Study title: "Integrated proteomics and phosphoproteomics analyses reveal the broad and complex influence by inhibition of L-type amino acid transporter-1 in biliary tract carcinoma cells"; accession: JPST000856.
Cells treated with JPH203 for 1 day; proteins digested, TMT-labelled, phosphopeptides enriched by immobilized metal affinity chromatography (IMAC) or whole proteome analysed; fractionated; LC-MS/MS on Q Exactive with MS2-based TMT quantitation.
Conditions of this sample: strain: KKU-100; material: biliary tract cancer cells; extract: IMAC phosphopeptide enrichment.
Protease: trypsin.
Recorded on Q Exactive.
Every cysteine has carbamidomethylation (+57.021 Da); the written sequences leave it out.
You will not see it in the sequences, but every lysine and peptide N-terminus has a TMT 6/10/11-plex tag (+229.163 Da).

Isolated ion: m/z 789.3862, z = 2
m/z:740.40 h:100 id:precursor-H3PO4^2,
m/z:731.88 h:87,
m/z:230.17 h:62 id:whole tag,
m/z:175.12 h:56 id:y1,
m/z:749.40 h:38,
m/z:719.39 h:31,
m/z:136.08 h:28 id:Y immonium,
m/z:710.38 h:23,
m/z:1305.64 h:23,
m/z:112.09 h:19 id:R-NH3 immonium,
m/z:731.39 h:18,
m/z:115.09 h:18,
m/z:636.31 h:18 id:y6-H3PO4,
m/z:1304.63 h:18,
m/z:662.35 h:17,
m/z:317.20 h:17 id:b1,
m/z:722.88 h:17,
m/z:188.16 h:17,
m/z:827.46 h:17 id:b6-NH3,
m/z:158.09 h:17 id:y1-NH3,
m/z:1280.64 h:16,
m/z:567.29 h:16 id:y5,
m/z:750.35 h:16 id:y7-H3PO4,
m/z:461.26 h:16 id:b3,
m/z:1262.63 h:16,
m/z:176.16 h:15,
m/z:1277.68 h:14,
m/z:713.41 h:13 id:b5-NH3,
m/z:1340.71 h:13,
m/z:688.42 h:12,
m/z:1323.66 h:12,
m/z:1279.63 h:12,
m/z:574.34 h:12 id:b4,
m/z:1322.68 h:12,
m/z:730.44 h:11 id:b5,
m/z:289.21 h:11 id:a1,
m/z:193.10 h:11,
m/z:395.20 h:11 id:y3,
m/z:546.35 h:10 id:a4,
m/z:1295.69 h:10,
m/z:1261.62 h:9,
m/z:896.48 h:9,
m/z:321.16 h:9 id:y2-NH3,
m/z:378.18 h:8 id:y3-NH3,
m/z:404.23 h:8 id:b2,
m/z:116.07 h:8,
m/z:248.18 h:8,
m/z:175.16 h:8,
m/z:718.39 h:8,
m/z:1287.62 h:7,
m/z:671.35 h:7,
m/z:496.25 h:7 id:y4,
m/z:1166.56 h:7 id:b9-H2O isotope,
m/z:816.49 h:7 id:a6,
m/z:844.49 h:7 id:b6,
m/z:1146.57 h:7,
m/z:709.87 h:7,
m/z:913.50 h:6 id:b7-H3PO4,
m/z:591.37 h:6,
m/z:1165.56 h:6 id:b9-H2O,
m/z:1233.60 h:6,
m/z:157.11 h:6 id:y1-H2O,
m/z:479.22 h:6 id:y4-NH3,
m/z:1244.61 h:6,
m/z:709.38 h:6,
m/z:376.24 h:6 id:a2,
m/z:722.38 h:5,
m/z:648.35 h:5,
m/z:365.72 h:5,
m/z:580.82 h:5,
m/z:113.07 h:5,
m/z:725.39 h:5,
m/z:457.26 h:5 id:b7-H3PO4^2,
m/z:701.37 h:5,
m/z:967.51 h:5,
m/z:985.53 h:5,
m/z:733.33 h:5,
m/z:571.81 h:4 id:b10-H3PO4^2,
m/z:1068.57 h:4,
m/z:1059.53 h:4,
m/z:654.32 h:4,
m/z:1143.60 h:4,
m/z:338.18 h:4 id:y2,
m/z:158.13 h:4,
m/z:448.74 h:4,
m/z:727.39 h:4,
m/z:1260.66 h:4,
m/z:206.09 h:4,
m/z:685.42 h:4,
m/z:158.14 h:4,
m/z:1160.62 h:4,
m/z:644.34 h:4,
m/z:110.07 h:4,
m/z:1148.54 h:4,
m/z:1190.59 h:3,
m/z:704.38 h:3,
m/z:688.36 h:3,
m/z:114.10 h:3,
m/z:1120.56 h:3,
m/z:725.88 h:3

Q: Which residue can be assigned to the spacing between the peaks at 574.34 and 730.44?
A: The distance between the peaks is 156.10, which fits the residue mass of arginine (R), 156.10.

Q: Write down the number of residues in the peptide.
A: Number of residues: 12.

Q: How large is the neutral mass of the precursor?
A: 1576.758 Da = 2 × (m/z − 1.00728).

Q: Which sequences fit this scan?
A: SSGLRNS[+79.9663]ATGYR 99%